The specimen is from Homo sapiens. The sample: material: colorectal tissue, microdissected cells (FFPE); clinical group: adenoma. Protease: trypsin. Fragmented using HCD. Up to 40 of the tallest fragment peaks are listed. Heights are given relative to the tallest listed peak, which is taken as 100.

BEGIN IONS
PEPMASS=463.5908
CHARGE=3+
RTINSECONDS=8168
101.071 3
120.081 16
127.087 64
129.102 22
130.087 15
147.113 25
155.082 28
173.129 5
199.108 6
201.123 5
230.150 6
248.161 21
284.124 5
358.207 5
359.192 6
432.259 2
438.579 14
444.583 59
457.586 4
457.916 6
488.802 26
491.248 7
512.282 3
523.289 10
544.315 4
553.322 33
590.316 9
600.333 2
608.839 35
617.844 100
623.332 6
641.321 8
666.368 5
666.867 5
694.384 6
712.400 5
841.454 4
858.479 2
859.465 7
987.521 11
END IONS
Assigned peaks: y1 = 147.113, y2 = 248.161, y4 = 523.289, y7^2+ = 432.259, y8^2+ = 488.802, y9^2+ = 553.322, y10^2+ = 617.844, y11^2+ = 666.368, y11^3+ = 444.583, b2 = 155.082, b3 = 284.124, y1-18 = 129.102, y1-17 = 130.087, y2-18 = 230.150, y3-18 = 358.207, y3-17 = 359.192, y9-18^2+ = 544.315, y10-18^2+ = 608.839, a2 = 127.087, prec-18^3+ = 457.586, prec-17^3+ = 457.916, immonium Q = 101.071, immonium F = 120.081, y11^2+ isotope = 666.867
Top candidate: GPEELRALFQTK
Posterior probability: 99%
Other candidates: nothing close
PTMs: none
Formula: C62H101N17O19
Calculated monoisotopic mass: 1387.7460 Da
Mass error: +3.3 ppm
Matched intensity: 84%
Protein's organism: Homo sapiens
Precursor neutral mass: 1387.751 Da
Residues whose order the peaks leave open: R6-L8, F9-Q10